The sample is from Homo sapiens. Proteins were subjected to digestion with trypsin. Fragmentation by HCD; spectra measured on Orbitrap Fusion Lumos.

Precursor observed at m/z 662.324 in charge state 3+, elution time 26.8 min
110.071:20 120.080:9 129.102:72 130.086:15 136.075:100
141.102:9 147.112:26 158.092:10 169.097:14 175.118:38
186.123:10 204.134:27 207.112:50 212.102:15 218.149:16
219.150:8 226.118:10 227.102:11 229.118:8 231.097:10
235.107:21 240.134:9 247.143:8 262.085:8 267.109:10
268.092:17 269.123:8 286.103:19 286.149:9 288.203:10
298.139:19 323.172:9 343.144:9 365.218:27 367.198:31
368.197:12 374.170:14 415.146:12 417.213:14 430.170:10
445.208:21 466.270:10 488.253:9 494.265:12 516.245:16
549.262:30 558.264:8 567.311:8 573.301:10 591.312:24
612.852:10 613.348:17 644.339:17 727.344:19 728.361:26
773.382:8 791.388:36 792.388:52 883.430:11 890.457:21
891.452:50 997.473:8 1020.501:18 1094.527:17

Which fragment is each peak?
[(110.07, "imm H"), (129.10, "y1-H2O"), (130.09, "y1-NH3"), (136.08, "imm Y"), (147.11, "y1"), (186.12, "y2-H2O"), (204.13, "y2"), (207.11, "a2"), (235.11, "b2"), (269.12, "int PNG"), (367.20, "y3"), (430.17, "int EHY"), (466.27, "y4"), (558.26, "int KEHY"), (567.31, "y5"), (573.30, "b5-H2O"), (591.31, "b5"), (727.34, "y6"), (883.43, "y8"), (997.47, "y9"), (1094.53, "y10")]

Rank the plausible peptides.
AYVKEHYPNGVC[Carbamidomethyl]TVYGK
Estimated probability: 99%
Also possible: nothing close

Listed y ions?
y1, y2, y3, y4, y5, y6, y8, y9 and y10.